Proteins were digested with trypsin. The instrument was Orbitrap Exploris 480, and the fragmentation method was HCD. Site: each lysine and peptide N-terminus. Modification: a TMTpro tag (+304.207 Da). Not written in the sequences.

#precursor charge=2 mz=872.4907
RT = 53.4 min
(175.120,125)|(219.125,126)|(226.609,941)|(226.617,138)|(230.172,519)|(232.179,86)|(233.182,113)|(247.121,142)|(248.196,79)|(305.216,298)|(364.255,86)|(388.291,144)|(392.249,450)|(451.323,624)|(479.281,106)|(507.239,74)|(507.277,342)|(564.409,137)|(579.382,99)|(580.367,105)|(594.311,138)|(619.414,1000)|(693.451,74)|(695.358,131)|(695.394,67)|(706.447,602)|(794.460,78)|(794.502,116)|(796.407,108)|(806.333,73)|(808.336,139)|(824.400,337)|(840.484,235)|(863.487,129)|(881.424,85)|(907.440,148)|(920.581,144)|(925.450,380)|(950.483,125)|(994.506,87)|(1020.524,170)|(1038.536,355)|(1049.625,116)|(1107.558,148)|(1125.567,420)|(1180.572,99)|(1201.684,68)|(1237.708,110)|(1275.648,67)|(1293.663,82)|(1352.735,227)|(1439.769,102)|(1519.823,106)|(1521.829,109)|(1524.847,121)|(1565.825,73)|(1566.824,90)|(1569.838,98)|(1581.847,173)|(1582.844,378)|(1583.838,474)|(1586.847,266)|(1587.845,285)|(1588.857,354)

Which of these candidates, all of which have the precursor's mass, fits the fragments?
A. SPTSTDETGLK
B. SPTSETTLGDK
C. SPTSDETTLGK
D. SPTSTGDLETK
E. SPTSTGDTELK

It is E, SPTSTGDTELK.

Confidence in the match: 99%
Peaks accounted for: 305.216 [whole tag] | 364.255 [a1] | 392.249 [b1] | 451.323 [y1] | 564.409 [y2] | 693.451 [y3] | 794.502 [y4] | 863.487 [precursor-H2O^2] | 950.483 [b7] | 1180.572 [b9] | 1275.648 [b10-H2O] | 1293.663 [b10] | 1352.735 [y10]